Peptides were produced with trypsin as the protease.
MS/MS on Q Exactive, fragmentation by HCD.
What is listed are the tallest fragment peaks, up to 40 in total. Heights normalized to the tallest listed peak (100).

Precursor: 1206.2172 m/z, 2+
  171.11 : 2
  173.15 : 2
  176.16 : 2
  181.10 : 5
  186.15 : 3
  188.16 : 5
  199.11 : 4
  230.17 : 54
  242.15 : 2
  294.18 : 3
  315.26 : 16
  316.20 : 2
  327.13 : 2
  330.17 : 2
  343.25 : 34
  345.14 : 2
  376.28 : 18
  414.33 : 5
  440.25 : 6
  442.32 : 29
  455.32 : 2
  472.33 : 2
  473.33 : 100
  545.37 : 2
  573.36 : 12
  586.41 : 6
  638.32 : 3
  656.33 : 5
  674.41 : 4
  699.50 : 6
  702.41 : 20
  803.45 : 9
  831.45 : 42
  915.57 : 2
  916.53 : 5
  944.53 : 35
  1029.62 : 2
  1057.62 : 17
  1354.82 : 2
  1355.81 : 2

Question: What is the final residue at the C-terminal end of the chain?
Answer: Lysine [K].

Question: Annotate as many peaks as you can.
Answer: 171.11 = int(PT-CO), 181.10 = int(PT-H2O), 199.11 = int(PT), 230.17 = whole tag, 242.15 = int(LQ), 315.26 = a1, 327.13 = int(QTD-H2O), 330.17 = int(TDL), 343.25 = b1, 345.14 = int(QTD), 376.28 = y1, 414.33 = a2, 440.25 = int(PTLQ), 442.32 = b2, 455.32 = y2-H2O, 473.33 = y2, 545.37 = a3, 573.36 = b3, 586.41 = y3, 656.33 = int(PTLQTD), 674.41 = a4, 699.50 = y4, 702.41 = b4, 803.45 = a5, 831.45 = b5, 915.57 = y6, 916.53 = a6, 944.53 = b6, 1029.62 = a7, 1057.62 = b7, 1354.82 = y10, 1355.81 = y10 isotope

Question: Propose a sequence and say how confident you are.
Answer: [+229.1629]-LVMEELLPTLQTDLLPK[+229.1629]
Certainty: 99%

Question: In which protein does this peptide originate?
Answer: Protein Niban 1 (Niban1, Q3UW53), residues 243 to 259.